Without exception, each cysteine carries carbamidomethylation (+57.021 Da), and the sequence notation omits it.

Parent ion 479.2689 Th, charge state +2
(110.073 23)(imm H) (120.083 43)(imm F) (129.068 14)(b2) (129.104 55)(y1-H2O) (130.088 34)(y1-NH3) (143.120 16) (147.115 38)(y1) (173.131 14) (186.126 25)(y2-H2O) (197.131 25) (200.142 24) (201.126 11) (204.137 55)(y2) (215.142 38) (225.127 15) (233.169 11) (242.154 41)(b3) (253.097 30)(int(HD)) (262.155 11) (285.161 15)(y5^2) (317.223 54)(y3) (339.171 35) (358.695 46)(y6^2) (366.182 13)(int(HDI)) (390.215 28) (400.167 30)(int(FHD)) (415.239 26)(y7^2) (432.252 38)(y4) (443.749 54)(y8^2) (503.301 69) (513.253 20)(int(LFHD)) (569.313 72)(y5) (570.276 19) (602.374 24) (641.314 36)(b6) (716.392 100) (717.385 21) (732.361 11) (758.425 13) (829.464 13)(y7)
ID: AGLFHDIGK, confident
Modified residues: none; Molecular formula: C44H68N12O12; Calculated monoisotopic mass: 956.5080 Da; Matched intensity: 62%; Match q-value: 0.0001; Source protein: Ribonuclease Y (rny, A0A1D2LR56); Residues: 364-372; Organism: Brochothrix thermosphacta; Neutral mass: 956.523 Da; Order taken from the database: none

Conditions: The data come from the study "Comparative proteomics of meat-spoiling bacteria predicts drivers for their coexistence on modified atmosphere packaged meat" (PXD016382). The sample: material: bacterial cells; medium: meat simulation medium; time: exponential growth phase. The protease used was trypsin. Mass spectrometer Q Exactive HF-X, fragmentation HCD.